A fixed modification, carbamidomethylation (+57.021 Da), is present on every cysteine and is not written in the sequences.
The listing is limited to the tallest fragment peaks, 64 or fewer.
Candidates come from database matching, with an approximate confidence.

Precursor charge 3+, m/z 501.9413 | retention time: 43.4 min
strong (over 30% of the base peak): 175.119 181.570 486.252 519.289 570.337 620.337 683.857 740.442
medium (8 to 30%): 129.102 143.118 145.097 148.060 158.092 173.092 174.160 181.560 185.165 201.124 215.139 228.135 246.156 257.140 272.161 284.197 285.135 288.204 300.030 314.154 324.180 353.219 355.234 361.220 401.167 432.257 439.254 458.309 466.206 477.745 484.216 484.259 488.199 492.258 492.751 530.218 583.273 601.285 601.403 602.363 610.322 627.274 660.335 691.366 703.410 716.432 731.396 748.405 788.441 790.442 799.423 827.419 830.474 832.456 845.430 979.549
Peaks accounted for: {"y1 +R": 175.119, "y3 +SV": 361.220, "y4 +A": 432.257, "y5 +S": 519.289, "y6 +T": 620.337, "y7 +K[Acetyl]": 790.442, "b2 +IS": 201.124, "b4 +K[Acetyl]D": 486.252, "b5 +D": 601.285, "y1-17": 158.092, "b3-18": 353.219, "b5-18": 583.273, "b8-18^2+": 484.259, "internal K[Acetyl]DD": 401.167, "internal SK[Acetyl]DD": 488.199, "imm K(ac)": 143.118}
Sequence: ISK[Acetyl]DDLK[Acetyl]TSASVR - 0.90
Mods: acetylation on K3 and acetylation on K7; Monoisotopic mass: 1502.7940 Da; Mass error: +5.3 ppm; Explained intensity: 37%; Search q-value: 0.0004; Protein match: Retrograde regulation protein 2 (RTG2, P32608); Location: 546-558; Neutral mass: 1502.802 Da

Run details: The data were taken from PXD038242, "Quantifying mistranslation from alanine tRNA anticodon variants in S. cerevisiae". Sample origin: Saccharomyces cerevisiae. The sample: material: cells; medium: medium lacking leucine and uracil. Digestion enzyme: trypsin. Fragmentation: HCD; instrument: Orbitrap Eclipse.